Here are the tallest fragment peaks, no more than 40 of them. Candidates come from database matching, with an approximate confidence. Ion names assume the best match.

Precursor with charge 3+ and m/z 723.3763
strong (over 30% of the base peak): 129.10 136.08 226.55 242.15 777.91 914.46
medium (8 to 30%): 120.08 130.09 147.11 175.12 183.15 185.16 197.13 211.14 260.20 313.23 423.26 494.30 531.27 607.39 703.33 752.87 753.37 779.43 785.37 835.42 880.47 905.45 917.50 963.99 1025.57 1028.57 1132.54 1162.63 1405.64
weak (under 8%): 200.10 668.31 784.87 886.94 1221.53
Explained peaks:
147.11,y1+
260.20,y2+
423.26,y3+
494.30,y4+
607.39,y5+
1025.57,y9+
1162.63,y10+
777.91,y14++
835.42,y15++
914.46,y17++
963.99,y18++
242.15,b3+
129.10,y1-H2O+
130.09,y1-NH3+
905.45,y17-H2O++
120.08,immonium F
136.08,immonium Y
Ranked matches: {"AGLVGTDGPTHHGVFDIAYLK": "99%"}
PTMs: none
Calculated monoisotopic mass: 2167.1062 Da
Precursor mass error: +0.4 ppm
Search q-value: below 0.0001
Measured neutral mass: 2167.107 Da

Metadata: The sample was prepared from Fervidobacterium pennivorans DSM 9078. Conditions of this sample: strain: DSM 9078; genome: CP003260. The digesting enzyme was trypsin. Acquired on Orbitrap Exploris 480.